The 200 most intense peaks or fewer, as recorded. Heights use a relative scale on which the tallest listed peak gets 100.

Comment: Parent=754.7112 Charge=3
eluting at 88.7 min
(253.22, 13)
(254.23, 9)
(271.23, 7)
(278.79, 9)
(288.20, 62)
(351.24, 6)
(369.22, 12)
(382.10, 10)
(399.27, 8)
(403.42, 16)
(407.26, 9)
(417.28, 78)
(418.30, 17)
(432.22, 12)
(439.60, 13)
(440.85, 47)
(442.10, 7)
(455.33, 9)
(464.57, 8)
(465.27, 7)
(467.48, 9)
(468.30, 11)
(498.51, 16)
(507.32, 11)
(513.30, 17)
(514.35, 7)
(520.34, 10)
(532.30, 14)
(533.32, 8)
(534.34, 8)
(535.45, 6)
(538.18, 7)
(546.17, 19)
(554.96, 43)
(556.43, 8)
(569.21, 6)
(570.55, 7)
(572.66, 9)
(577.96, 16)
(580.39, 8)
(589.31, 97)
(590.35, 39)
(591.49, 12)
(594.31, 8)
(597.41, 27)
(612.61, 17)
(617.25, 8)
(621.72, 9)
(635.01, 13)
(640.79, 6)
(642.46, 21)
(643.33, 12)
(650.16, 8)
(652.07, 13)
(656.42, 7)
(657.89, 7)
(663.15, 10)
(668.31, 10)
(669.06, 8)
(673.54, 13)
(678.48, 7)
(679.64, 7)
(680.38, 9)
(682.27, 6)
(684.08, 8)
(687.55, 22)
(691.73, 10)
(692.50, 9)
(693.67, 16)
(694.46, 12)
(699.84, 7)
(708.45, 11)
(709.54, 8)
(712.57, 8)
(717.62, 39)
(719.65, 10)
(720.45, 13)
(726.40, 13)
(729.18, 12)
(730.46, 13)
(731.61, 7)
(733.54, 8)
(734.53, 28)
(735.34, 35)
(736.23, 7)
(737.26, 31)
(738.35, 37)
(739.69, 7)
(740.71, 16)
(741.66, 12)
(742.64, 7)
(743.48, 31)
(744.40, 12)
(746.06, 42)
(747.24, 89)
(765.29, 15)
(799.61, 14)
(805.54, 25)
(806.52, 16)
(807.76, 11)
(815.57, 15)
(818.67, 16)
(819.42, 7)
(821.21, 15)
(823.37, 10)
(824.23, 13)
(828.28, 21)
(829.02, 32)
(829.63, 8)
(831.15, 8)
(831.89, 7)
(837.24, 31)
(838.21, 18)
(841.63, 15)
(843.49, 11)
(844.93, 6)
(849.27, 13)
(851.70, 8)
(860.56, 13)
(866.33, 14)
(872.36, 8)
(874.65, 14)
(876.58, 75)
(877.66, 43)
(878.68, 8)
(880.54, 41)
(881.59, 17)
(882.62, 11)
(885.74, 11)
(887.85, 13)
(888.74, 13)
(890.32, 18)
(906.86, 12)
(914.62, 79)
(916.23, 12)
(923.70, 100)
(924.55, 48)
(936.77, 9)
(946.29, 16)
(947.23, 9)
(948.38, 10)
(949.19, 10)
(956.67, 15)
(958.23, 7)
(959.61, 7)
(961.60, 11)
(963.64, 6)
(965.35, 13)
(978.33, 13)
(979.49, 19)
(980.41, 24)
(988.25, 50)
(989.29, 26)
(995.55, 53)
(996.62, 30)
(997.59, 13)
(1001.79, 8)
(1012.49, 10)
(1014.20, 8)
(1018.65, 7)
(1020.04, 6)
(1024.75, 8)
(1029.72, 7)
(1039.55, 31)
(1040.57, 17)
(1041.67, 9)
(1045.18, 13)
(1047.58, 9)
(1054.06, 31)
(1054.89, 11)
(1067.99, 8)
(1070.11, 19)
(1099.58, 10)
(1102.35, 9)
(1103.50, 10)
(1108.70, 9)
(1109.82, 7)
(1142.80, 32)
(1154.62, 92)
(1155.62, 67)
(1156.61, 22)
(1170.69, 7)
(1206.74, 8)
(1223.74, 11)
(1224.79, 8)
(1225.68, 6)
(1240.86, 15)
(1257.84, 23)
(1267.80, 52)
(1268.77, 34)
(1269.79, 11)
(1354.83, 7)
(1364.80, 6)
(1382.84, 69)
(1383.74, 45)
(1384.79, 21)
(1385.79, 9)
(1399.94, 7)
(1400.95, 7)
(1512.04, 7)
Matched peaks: 288.20 [y2+ +LR], 417.28 [y3+ +E], 532.30 [y4+ +D], 589.31 [y5+ +G], 880.54 [y7+ +KY], 440.85 [y7++], 995.55 [y8+ +D], 1108.70 [y9+ +L], 554.96 [y9++], 1223.74 [y10+ +D], 612.61 [y10++], 642.46 [b5+], 805.54 [b6+ +Y], 403.42 [b6++], 876.58 [b7+ +A], 1039.55 [b8+ +Y], 520.34 [b8++], 1154.62 [b9+ +D], 1267.80 [b10+ +L], 1382.84 [b11+ +D], 923.70 [b15++], 988.25 [b16++ +E], 271.23 [y2-NH3+], 399.27 [y3-H2O+], 914.62 [b15-H2O++], 577.96 [b9++ or b14+++], 418.30 [y3+ isotope], 590.35 [y5+ isotope], 643.33 [b5+ isotope], 806.52 [b6+ isotope], 877.66 [b7+ isotope], 881.59 [y7+ isotope], 996.62 [y8+ isotope], 1040.57 [b8+ isotope], 1109.82 [y9+ isotope], 1155.62 [b9+ isotope], 1224.79 [y10+ isotope], 1268.77 [b10+ isotope], 1383.74 [b11+ isotope]
Potential peptides:
* RPQIFYAYDLDKYGDELR	0.99
PTMs: none
Elemental formula: C104H152N26O31
Precursor mass error: +0.0 ppm
Intensity explained: 41%
Bond coverage: 11 of 17
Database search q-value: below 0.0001
Measured neutral mass: 2261.112 Da
Stretches of unproven order: R1-F5, K12-Y13, L17-R18

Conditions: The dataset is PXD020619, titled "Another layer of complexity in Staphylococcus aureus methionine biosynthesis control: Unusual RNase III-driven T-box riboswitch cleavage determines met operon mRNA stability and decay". Species of origin: Staphylococcus aureus subsp. aureus str. Newman. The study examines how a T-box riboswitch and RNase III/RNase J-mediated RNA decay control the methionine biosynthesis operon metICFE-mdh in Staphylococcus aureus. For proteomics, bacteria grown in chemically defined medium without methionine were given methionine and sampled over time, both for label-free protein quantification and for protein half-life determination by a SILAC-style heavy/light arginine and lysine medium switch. Experimental condition: strain: Newman; material: cells; medium: chemically defined medium without methionine; treatment: methionine addition after methionine deprivation; dose: 10 mM methionine; time: 240 min after methionine addition; method: Orbitrap Elite, label-free. The proteins underwent trypsin digestion. Fragmentation: CID. Low-resolution MS/MS; allow 0.5 m/z on fragment masses.